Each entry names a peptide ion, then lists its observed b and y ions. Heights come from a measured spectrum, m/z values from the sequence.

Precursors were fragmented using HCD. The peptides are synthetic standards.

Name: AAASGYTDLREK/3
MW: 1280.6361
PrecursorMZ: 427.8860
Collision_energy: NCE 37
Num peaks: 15
143.081 679 b2
147.113 90 y1
214.119 50 b3
273.174 80 y4 2+
381.211 130 y6 2+
432.257 130 y3
462.743 70 y7 2+
491.254 70 y8 2+
534.770 100 y9 2+
545.341 999 y4
660.367 390 y5
761.415 719 y6
924.479 140 y7
981.500 270 y8
1068.532 120 y9

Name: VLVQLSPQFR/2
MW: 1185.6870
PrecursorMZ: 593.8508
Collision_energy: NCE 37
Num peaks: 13
175.119 130 y1
213.160 999 b2
312.228 80 b3
317.669 30 y5 2+
322.187 60 y2
440.287 30 b4
450.246 30 y3
547.299 470 y4
634.331 779 y5
747.415 849 y6
875.473 669 y7
974.542 480 y8
1087.626 30 y9

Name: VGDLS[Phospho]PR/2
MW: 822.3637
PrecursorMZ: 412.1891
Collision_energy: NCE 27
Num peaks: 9
157.097 290 b2
175.119 120 y1
272.124 130 b3
272.172 569 y2
276.631 20 y4 2+
439.170 90 y3
552.254 130 y4
667.281 230 y5
724.303 999 y6

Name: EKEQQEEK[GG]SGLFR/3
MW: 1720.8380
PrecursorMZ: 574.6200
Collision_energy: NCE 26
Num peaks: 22
175.119 80 y1
322.187 80 y2
387.187 50 b3
411.235 200 y6 2+
435.271 50 y3
475.756 100 y7 2+
492.293 340 y4
515.246 40 b4
540.278 110 y8 2+
572.267 210 b8 2+
579.325 999 y5
604.307 50 y9 2+
615.784 70 b9 2+
643.305 70 b5
644.294 40 b10 2+
668.336 50 y10 2+
732.857 200 y11 2+
772.347 80 b6
821.463 130 y6
901.390 110 b7
950.505 80 y7
1079.548 30 y8

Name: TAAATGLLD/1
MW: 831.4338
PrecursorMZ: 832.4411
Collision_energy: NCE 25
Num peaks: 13
173.092 22 b2
244.129 119 b3
247.129 87 y2
315.166 130 b4
360.213 22 y3
416.214 195 b5
417.234 43 y4
473.235 326 b6
518.282 348 y5
586.320 999 b7
589.319 163 y6
660.356 119 y7
699.404 554 b8

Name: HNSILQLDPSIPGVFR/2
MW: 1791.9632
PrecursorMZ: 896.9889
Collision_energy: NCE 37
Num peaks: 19
175.119 70 y1
252.109 370 b2
322.187 20 y2
339.141 150 b3
452.225 90 b4
565.309 60 b5
575.330 200 y5
688.414 20 y6
693.368 40 b6
775.446 10 y7
872.499 999 y8
921.479 30 b8
987.526 40 y9
1100.610 30 y10
1228.668 30 y11
1341.753 50 y12
1454.837 10 y13
1541.869 30 y14
1655.911 10 y15

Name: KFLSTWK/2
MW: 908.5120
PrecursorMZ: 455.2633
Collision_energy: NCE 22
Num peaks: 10
147.113 100 y1
276.171 60 b2
333.192 50 y2
389.255 40 b3
434.240 40 y3
521.272 120 y4
577.334 30 b5
634.356 450 y5
763.414 110 b6
781.424 999 y6

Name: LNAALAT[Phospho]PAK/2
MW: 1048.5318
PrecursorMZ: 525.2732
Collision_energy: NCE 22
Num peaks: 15
147.113 100 y1
228.134 659 b2
299.171 390 b3
315.203 120 y3
370.208 230 b4
468.731 100 y9 2+
483.293 140 b5
496.217 120 y4
554.330 50 b6
567.254 519 y5
680.338 689 y6
751.375 599 y7
822.412 999 y8
903.434 140 b9
936.455 200 y9

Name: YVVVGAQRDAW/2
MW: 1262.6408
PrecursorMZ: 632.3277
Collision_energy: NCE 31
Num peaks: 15
205.097 70 y1
263.139 929 b2
362.207 310 b3
451.728 30 y8 2+
461.276 10 b4
501.262 10 y9 2+
547.262 40 y4
675.321 80 y5
746.358 100 y6
803.379 999 y7
902.448 739 y8
988.521 40 b9
1001.516 669 y9
1059.558 50 b10
1100.585 30 y10

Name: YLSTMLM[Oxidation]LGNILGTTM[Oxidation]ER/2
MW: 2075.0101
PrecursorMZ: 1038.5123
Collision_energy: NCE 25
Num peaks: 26
175.119 60 y1
277.155 130 b2
451.197 110 y3
552.245 220 y4
596.275 70 b5
653.292 160 y5
709.359 110 b6
710.314 999 y6
740.879 70 y13 2+
823.398 579 y7
856.394 180 b7
856.923 70 y15 2+
900.439 170 y16 2+
936.482 200 y8
969.478 180 b8
1026.500 50 b9
1050.525 310 y9
1107.546 959 y10
1140.543 60 b10
1220.630 460 y11
1253.627 310 b11
1366.711 260 b12
1367.666 539 y12
1480.750 370 y13
1611.790 60 y14
1799.870 40 y16

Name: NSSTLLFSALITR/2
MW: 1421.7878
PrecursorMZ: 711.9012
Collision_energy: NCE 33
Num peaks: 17
175.119 90 y1
202.082 370 b2
276.167 80 y2
289.114 40 b3
389.251 100 y3
390.162 50 b4
502.335 80 y4
503.246 50 b5
573.372 150 y5
616.330 30 b6
660.404 490 y6
763.398 50 b7
807.472 999 y7
920.556 769 y8
1033.641 320 y9
1134.688 210 y10
1221.720 220 y11

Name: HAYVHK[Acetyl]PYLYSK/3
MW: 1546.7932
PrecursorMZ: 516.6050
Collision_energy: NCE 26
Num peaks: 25
147.113 100 y1
209.103 70 b2
234.145 80 y2
304.651 120 b5 2+
372.167 20 b3
385.708 260 y6 2+
389.703 789 b6 2+
397.208 60 y3
438.230 20 b7 2+
470.761 170 y7 2+
471.235 150 b4
510.292 90 y4
519.761 170 b8 2+
539.290 100 y8 2+
576.303 180 b9 2+
588.824 20 y9 2+
608.294 220 b5
657.835 90 b10 2+
670.356 120 y10 2+
673.356 50 y5
701.351 50 b11 2+
705.874 270 y11 2+
770.408 999 y6
778.399 160 b6
940.514 110 y7